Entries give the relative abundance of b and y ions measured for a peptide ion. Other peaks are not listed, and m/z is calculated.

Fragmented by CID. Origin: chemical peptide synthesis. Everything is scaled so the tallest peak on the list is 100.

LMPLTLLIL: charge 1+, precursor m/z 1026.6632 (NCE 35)
471.354 2 y4
556.316 4 b5
572.402 3 y5
669.400 14 b6
685.486 4 y6
782.539 63 y7
895.569 100 b8
913.579 11 y8

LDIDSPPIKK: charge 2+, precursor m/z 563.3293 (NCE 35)
229.118 24 b2
275.208 6 y2
335.218 11 y6++
342.202 5 b3
392.732 2 y7++
449.274 100 y8++
457.229 31 b4
485.345 7 y4
506.787 30 y9++
544.261 10 b5
582.397 46 y5
641.314 1 b6
669.429 91 y6
738.367 1 b7
784.456 62 y7
851.451 10 b8
897.540 26 y8
979.546 5 b9
1012.567 6 y9

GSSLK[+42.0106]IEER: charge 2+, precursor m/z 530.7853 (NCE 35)
175.119 12 y1
232.093 2 b3
304.162 47 y2
314.687 1 b6++
345.177 13 b4
358.701 2 y5++
415.243 22 y6++
433.204 70 y3
443.729 2 b8++
458.759 87 y7++
502.275 8 y8++
515.282 48 b5
546.288 100 y4
628.366 46 b6
716.394 84 y5
757.409 32 b7
829.478 15 y6
886.452 21 b8
916.510 10 y7

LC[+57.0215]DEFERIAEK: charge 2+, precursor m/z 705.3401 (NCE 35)
274.122 14 b2
276.155 19 y2
347.193 17 y3
373.214 6 y6++
389.149 19 b3
446.748 14 y7++
460.277 19 y4
475.705 6 b7++
511.269 33 y8++
518.192 17 b4
532.247 3 b8++
567.766 8 b9++
568.783 19 y9++
616.378 42 y5
632.287 8 b10++
648.798 92 y10++
665.260 17 b5
745.420 42 y6
794.303 8 b6
892.489 47 y7
950.404 31 b7
1021.531 50 y8
1063.488 36 b8
1134.525 75 b9
1136.558 67 y9
1263.567 100 b10
1296.589 3 y10

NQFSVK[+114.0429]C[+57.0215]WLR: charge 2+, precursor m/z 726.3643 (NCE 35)
243.109 30 b2
288.203 14 y2
390.177 47 b3
409.711 2 b6++
438.729 4 y5++
474.282 22 y3
477.209 11 b4
488.263 6 y6++
489.727 2 b7++
531.779 5 y7++
576.278 15 b5
605.313 41 y8++
634.313 98 y4
639.308 4 b9++
669.343 80 y9++
818.416 24 b6
876.451 100 y5
975.519 49 y6
978.446 11 b7
1062.551 99 y7
1164.526 12 b8
1209.620 85 y8
1277.609 23 b9

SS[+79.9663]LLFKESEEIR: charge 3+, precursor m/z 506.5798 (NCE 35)
175.119 8 y1
255.038 6 b2
273.648 5 y4++
288.203 22 y2
317.164 7 y5++
368.122 5 b3
378.688 2 b6++
381.685 4 y6++
417.246 17 y3
443.210 10 b7++
445.733 34 y7++
481.206 13 b4
486.726 9 b8++
519.267 100 y8++
546.288 10 y4
551.247 4 b9++
575.809 92 y9++
615.768 4 b10++
628.274 4 b5
632.351 29 y10++
633.320 34 y5
672.310 3 b11++
715.850 9 y11++
756.369 1 b6
762.363 7 y6
885.412 2 b7